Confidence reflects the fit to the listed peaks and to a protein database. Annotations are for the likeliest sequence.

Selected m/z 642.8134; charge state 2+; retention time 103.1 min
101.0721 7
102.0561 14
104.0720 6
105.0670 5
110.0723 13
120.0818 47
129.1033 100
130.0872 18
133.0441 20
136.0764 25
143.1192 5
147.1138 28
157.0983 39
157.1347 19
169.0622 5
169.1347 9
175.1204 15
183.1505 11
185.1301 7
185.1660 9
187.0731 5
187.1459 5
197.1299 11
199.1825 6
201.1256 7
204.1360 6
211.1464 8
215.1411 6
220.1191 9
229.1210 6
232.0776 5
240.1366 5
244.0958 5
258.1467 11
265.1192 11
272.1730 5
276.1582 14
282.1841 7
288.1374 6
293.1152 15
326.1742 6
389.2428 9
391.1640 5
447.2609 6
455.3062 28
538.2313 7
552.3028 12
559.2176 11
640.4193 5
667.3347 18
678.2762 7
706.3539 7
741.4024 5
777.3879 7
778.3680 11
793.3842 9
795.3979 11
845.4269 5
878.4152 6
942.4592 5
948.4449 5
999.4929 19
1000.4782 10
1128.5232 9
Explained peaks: y(1) (147.1138), y(2) (276.1582), y(3) (389.2428), y(4) (552.3028), y(5) (667.3347), y(6) (795.3979), y(7) (942.4592), y(8) (999.4929), y(9) (1128.5232), b(2) (157.0983), y(1)-NH3 (130.0872), y(6)-H2O (777.3879), y(6)-NH3 (778.3680), a(2) (129.1033), a(3) (258.1467), Q(deam)G internal (187.0731), VQ(deam)-CO internal (201.1256), VQ(deam) internal (229.1210), QD internal (244.0958), FQD internal (391.1640), imm. Q (101.0721), imm. E (102.0561), imm. F (120.0818), imm. Y (136.0764)
Plausible peptides:
1. GVQ(deam)GFQDYIEK (firm)
Modifications: deamidation on Q3
Chemical formula: C58H85N13O20
Precursor error: +6.9 ppm
Intensity explained: 56%
Cleavages seen: 9 of 10
Protein: Constitutive coactivator of PPAR-gamma-like protein 1 (FAM120A, Q9NZB2)
Protein's organism: Homo sapiens
Precursor neutral mass: 1283.612 Da

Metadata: The sample is from Homo sapiens. Sample details: method: Q Exactive, LC-MS/MS. Digestion of the proteins employed trypsin. The technique used to fragment the peptides was HCD.